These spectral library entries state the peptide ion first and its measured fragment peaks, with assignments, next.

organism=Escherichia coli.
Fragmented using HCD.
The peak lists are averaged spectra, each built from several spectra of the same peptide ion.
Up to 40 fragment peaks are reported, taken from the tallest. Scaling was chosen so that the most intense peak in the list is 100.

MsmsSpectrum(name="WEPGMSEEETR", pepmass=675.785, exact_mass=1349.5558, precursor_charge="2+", peakList=[
    (110.072, 8),
    (129.102, 12),
    (130.065, 38),
    (136.062, 9),
    (136.076, 20),
    (155.082, 35, "int(PG)"),
    (159.092, 22, "immonium W"),
    (170.060, 9),
    (175.119, 14, "y1+"),
    (187.144, 27),
    (189.087, 23, "int(SE-CO)"),
    (200.139, 11),
    (215.139, 12),
    (216.102, 52),
    (217.082, 35, "int(SE)"),
    (225.102, 15),
    (253.097, 9),
    (271.107, 12),
    (276.167, 20, "y2+"),
    (286.120, 8, "int(PGM)"),
    (288.134, 28, "a2+"),
    (299.103, 21),
    (300.119, 36),
    (316.127, 28, "b2+"),
    (318.129, 27),
    (385.208, 8),
    (518.224, 89, "y9++"),
    (534.253, 10, "y4+"),
    (663.295, 9, "y5+"),
    (720.279, 21),
    (733.345, 17),
    (750.322, 29, "y6+"),
    (819.348, 19),
    (864.440, 11),
    (881.366, 15, "y7+"),
    (920.394, 60),
    (938.388, 35, "y8+"),
    (1033.483, 16),
    (1035.441, 100, "y9+"),
    (1134.529, 15)
])
Estimated confidence: 0.98

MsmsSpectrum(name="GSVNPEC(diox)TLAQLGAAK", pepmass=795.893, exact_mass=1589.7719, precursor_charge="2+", peakList=[
    (110.071, 31),
    (120.081, 37),
    (129.102, 71, "y1-H2O+"),
    (130.086, 18, "y1-NH3+"),
    (136.076, 33),
    (141.102, 21),
    (143.118, 21),
    (147.113, 44, "y1+"),
    (165.015, 14),
    (171.113, 25),
    (175.119, 32),
    (187.144, 26),
    (199.071, 15),
    (199.108, 36),
    (200.139, 23, "y2-H2O+"),
    (212.103, 16),
    (214.118, 54),
    (215.139, 16),
    (218.150, 40, "y2+"),
    (226.119, 100, "b3-H2O+"),
    (227.102, 45),
    (228.134, 18),
    (244.129, 34, "b3+"),
    (272.173, 20),
    (313.150, 19),
    (341.145, 14, "b4-NH3+"),
    (346.209, 47, "y4+"),
    (358.171, 22, "b4+"),
    (419.105, 22),
    (459.293, 34, "y5+"),
    (520.152, 16),
    (587.352, 28, "y6+"),
    (633.240, 13),
    (645.812, 40),
    (658.388, 49, "y7+"),
    (771.477, 21, "y8+"),
    (872.520, 46, "y9+"),
    (1064.516, 41),
    (1193.568, 24),
    (1290.616, 76)
])
Estimated confidence: 0.99

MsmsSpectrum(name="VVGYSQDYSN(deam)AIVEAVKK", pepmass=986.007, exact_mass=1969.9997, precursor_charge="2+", peakList=[
    (90.095, 23),
    (101.071, 32, "immonium Q"),
    (110.071, 77),
    (120.081, 26),
    (129.102, 100, "y1-H2O+"),
    (130.086, 18, "y1-NH3+"),
    (136.075, 82, "immonium Y"),
    (137.116, 23),
    (141.102, 10),
    (147.112, 24, "y1+"),
    (169.097, 15),
    (171.149, 53, "a2+"),
    (175.118, 12),
    (185.127, 29),
    (193.097, 27),
    (197.128, 13),
    (199.144, 36, "b2+"),
    (200.139, 13),
    (204.134, 28),
    (208.144, 15),
    (216.097, 20),
    (221.092, 13),
    (221.128, 20),
    (226.118, 16),
    (229.118, 12),
    (244.092, 12),
    (251.102, 12),
    (251.149, 17),
    (256.165, 34, "b3+"),
    (275.207, 22, "y2+"),
    (319.160, 10),
    (331.124, 22, "int(SQD)"),
    (391.233, 11),
    (445.312, 17, "y4+"),
    (514.260, 13),
    (574.355, 14, "y5+"),
    (673.422, 13, "y6+"),
    (857.543, 15, "y8+"),
    (972.569, 10, "y9+"),
    (1059.602, 12, "y10+")
])
Estimated confidence: 0.99